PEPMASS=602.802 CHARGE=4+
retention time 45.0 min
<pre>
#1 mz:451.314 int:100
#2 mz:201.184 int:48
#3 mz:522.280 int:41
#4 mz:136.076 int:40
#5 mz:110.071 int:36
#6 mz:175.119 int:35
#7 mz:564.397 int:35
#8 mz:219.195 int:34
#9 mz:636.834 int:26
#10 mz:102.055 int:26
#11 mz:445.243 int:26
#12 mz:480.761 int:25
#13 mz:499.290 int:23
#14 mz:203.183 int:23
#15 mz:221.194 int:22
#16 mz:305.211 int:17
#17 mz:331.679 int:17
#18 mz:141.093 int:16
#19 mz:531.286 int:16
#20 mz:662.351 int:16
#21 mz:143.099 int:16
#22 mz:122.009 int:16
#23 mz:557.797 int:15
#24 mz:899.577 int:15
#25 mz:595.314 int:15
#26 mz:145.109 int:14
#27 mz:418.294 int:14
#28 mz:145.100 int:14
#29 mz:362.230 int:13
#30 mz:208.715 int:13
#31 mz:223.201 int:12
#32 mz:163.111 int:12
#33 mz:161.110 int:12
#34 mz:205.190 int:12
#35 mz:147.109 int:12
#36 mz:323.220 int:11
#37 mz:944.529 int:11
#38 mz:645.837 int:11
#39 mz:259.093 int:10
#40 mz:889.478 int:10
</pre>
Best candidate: [iTRAQ8plex]-GHYLNATAGTC[Methylthio]EEM[Oxidation]IK[iTRAQ8plex]
Confidence in the match: high, 99%
Also possible: n/a
Modified residues: an iTRAQ 8-plex tag on the N-terminus, methylthio (MMTS) blocking on C11, oxidation on M14 and an iTRAQ 8-plex tag on K16 | Molecular formula: C88[13C]14H166N26[15N]2O32S3 | Calculated monoisotopic mass: 2407.1795 Da | Cleavages seen: 10 of 15 | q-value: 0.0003 | Measured neutral mass: 2407.179 Da | Stretches of unproven order: L4-N5, A8-G9, C11-M14
Fragment annotation:
  451.314 y1
  522.280 b7-H2O++
  136.076 imm(Y)
  110.071 imm(H)
  564.397 y2
  636.834 b10-H2O++
  102.055 imm(E)
  445.243 b5++
  480.761 b6++
  499.290 b2
  305.211 cleaved tag
  331.679 b3++
  531.286 b7++
  662.351 b3
  557.797 b8-H2O++
  595.314 b9++
  362.230 b1
  645.837 b10++
  259.093 internal EE
  889.478 b5

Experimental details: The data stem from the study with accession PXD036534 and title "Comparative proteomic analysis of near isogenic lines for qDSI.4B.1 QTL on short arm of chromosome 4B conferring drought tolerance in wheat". Source organism: Triticum aestivum. Sample conditions: strain: near-isogenic line pair qDSI.4B.1-8; material: flag leaf; time: 7 days after anthesis; fraction: 8. enzyme=trypsin. Acquired on Q Exactive HF.